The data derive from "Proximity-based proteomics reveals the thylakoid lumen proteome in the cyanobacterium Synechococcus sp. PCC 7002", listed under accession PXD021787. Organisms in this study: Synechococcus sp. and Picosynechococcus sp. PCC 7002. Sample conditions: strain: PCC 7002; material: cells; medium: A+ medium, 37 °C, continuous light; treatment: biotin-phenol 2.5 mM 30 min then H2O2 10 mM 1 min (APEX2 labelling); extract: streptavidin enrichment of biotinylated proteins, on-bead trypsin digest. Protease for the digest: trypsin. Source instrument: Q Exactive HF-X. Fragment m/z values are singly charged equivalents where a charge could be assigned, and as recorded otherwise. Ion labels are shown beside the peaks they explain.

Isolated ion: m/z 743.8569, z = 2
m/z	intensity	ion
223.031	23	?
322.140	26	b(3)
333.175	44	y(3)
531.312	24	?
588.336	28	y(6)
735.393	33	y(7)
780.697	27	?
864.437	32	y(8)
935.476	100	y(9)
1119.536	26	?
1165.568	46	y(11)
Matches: {"TGYTEAEFAAIGEK": "fairly high, 90%"}
Modifications: none
Elemental formula: C66H99N15O24
Theoretical neutral mass: 1485.6987 Da
Matched intensity: 76%
Bond coverage: 6 of 13
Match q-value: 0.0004
From protein: 4-hydroxy-3-methylbut-2-en-1-yl diphosphate synthase (ferredoxin) (ispG, B1XHZ7)
Location: 139-152